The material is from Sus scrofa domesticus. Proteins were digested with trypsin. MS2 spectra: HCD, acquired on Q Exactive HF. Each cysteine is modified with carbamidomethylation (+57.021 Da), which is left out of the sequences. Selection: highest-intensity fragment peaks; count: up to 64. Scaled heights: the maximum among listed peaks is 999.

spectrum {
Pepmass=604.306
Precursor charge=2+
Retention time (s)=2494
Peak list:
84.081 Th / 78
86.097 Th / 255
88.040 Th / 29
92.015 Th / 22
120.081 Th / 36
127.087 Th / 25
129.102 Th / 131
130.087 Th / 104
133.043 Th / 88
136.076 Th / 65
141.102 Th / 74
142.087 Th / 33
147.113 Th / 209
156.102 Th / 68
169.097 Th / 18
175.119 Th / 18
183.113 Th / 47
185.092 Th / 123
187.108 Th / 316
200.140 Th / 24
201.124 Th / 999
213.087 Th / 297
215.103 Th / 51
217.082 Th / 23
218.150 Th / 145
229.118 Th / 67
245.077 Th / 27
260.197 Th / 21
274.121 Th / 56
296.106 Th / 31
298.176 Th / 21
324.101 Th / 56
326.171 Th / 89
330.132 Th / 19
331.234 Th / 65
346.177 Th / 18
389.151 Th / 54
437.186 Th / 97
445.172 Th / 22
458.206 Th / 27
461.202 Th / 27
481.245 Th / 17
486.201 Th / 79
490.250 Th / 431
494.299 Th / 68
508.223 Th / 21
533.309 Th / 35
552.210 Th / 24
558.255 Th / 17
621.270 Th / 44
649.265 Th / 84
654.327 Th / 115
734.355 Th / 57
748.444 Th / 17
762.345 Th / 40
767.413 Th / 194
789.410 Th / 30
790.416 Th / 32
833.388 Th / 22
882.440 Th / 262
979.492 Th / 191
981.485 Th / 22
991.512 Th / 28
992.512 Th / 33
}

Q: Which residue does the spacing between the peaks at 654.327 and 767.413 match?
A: The gap equals 113.086 and corresponds to leucine or isoleucine (L/I), which has a residue mass of 113.084.

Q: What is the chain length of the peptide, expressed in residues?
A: 10 residues in total.

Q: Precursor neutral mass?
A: Taking the proton mass 1.00728 off the m/z and then multiplying by 2 gives 1206.597 Da.

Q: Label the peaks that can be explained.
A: a2 201.124; y8^2 490.250; internal PD 213.087; y7 882.440; imm L/I 86.097; y1 147.113; y6 767.413; y8 979.492; y2 218.150; y1-H2O 129.102; internal PD-CO 185.092; y5 654.327; y1-NH3 130.087; internal LCY 437.186; b3 326.171; imm C(cam) 133.043; internal PDLCY 649.265; internal PDLC 486.201; imm K-NH3 84.081; y4 494.299; b2 229.118; imm Y 136.076; y3 331.234; internal CY 324.101; internal LC 274.121; internal DLC 389.151; internal PDLCYL 762.345; internal CY-CO 296.106; a1 88.040; y2-H2O 200.140; internal DLCY 552.210; internal CYLA 508.223; a3 298.176; y8-H2O^2 481.245

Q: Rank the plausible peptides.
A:
  DIPDLCYLAK, probability 0.99

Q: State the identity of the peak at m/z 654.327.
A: m/z 654.327 represents y5, namely the last 5 residues (CYLAK), charge 1+.

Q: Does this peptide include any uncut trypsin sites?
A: Zero missed sites.

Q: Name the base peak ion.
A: m/z: 201.124 | Ion: a2 | Description: the first 2 residues (DI), charge 1+, minus CO

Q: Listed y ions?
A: y1, y2, y3, y4, y5, y6, y7 and y8.